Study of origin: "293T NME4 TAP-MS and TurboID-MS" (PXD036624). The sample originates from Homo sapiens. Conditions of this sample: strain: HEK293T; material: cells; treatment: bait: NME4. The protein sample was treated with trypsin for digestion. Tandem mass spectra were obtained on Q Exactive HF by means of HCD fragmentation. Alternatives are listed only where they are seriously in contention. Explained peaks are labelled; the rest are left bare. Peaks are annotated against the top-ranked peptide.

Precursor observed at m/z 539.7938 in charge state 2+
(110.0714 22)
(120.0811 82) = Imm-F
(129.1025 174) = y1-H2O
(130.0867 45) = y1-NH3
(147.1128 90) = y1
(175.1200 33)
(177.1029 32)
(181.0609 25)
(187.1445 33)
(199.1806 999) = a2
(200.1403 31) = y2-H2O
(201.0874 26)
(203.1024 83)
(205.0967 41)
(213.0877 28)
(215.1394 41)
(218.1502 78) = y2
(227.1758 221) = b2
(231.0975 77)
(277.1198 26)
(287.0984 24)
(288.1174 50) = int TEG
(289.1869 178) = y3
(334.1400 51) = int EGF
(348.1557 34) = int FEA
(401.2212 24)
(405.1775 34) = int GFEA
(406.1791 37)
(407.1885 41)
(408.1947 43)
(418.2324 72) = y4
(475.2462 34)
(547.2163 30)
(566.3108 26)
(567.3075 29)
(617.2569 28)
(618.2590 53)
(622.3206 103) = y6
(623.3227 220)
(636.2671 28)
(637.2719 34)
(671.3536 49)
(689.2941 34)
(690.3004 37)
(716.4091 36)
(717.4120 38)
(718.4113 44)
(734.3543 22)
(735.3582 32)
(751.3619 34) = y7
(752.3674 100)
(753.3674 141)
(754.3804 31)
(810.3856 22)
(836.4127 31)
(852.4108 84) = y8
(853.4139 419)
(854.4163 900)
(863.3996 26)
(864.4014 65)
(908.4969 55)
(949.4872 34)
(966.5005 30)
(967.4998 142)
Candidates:
1. IITEGFEAAK (secure)
Chemical formula: C49H79N11O16
Calculated monoisotopic mass: 1077.5706 Da
Error: +2.2 ppm
Explained intensity: 41%
Backbone bonds with an ion: 7 of 9
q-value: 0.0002
Protein: T-complex protein 1 subunit zeta (CCT6A, P40227)
Neutral mass: 1077.573 Da
Residues whose order the peaks leave open: G5-F6